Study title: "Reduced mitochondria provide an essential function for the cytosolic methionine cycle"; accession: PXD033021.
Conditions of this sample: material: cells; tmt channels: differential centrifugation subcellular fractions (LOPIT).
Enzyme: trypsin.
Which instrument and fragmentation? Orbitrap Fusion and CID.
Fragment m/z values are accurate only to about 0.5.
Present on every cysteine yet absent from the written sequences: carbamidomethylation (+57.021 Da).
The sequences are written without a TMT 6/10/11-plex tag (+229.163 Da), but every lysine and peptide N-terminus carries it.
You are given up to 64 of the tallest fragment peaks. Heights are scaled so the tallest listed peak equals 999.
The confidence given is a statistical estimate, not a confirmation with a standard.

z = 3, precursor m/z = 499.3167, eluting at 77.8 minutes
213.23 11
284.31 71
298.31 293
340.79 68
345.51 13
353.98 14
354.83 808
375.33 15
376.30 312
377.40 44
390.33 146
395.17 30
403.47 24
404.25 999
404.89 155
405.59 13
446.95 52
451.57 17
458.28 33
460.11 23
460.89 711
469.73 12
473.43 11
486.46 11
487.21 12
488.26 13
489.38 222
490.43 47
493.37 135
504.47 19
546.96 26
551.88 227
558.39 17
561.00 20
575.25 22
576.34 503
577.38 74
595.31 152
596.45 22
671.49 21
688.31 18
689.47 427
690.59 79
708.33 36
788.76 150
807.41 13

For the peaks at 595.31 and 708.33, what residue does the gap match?
The interval measures 113.02 and matches leucine or isoleucine (L/I), residue mass 113.08.

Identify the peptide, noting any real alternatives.
NGGHLVLSIK
Estimated confidence: high, 99%

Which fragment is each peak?
298.31	b4²⁺
354.83	b5²⁺
376.30	y1
377.40	y1 13C
404.25	b6²⁺
458.28	b3
460.89	b7²⁺
489.38	y2
490.43	y2 13C
493.37	precursor-H2O³⁺
551.88	b9-H2O²⁺
561.00	b9²⁺
576.34	y3
595.31	b4
596.45	b4 13C
671.49	y4-H2O
689.47	y4
690.59	y4 13C
708.33	b5

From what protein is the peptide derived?
rRNA 2'-O-methyltransferase fibrillarin (PAPYR_3237, A0ABQ8UQ75), residues 246 to 255.

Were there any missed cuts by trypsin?
No missed sites.

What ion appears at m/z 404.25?
m/z 404.25 is b6²⁺: the first 6 residues (NGGHLV), charge 2+.

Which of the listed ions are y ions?
y1, y2, y3 and y4.